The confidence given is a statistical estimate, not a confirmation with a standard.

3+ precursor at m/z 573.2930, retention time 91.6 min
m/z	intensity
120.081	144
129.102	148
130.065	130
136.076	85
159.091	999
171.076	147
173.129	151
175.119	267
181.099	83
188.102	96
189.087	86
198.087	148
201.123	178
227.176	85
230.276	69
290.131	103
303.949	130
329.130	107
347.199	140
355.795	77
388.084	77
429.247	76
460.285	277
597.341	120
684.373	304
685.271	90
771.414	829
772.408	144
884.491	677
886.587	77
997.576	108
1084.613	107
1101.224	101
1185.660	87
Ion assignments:
| m/z | ion |
|---|---|
| 175.119 | y1 |
| 347.199 | y3 |
| 460.285 | y4 |
| 597.341 | y5 |
| 684.373 | y6 |
| 771.414 | y7 |
| 884.491 | y8 |
| 997.576 | y9 |
| 1084.613 | y10 |
| 1185.660 | y11 |
| 198.087 | b2-H2O |
| 329.130 | b3-H2O |
| 188.102 | a2 |
| 171.076 | internal TS-H2O |
| 173.129 | internal SI-CO |
| 189.087 | internal TS |
| 201.123 | internal SI |
| 227.176 | internal II |
| 159.091 | imm. W |
Possible sequences:
  QSMWTSIISSHLATR, probability 99%
PTMs: none | Theoretical neutral mass: 1716.8617 Da | Precursor error: -2.7 ppm | Bond coverage: 10 of 14 | Species: Felis catus

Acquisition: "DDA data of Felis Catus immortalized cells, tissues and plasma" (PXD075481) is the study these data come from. Source organism: Felis catus. Experimental condition: material: brain tissue; health: healthy. Proteins were digested with trypsin. For these measurements the instrument was Q Exactive HF and fragmentation was done by HCD.